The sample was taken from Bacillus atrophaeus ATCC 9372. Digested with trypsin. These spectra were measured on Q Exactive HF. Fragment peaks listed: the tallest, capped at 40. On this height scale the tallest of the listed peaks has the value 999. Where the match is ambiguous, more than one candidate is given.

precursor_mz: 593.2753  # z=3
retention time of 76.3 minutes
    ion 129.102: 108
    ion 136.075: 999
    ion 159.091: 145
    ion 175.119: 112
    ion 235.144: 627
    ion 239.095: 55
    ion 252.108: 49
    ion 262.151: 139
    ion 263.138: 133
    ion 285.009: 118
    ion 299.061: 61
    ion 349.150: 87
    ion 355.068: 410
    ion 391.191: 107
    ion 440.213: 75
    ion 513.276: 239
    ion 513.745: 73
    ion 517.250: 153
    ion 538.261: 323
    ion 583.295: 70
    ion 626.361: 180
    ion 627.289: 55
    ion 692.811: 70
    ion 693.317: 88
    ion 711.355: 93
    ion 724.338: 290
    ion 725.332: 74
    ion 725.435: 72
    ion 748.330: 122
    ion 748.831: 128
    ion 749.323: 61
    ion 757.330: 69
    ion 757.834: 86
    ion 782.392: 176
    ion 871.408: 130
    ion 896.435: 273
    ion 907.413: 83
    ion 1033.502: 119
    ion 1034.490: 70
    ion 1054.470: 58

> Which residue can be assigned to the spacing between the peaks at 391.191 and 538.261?
That is a gap of 147.070, so it matches phenylalanine (F) (residue mass 147.068).

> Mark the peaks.
175.119 [y_1 +R]; 262.151 [y_2 +S]; 391.191 [y_3 +E]; 538.261 [y_4 +F]; 724.338 [y_5 +W]; 871.408 [y_6 +F]; 907.413 [b_8]; 136.075 [immonium Y]; 159.091 [immonium W]

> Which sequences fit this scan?
AKKDEDGYFWFESR
Confidence: 0.99
Runners-up: none found
Probable second peptide in the scan: YVEMGYHNAQFNFR/3 at m/z 592.60, with 263.138 [b_2]; 583.295 [y_4]; 711.355 [y_5]; 782.392 [y_6]; 896.435 [y_7]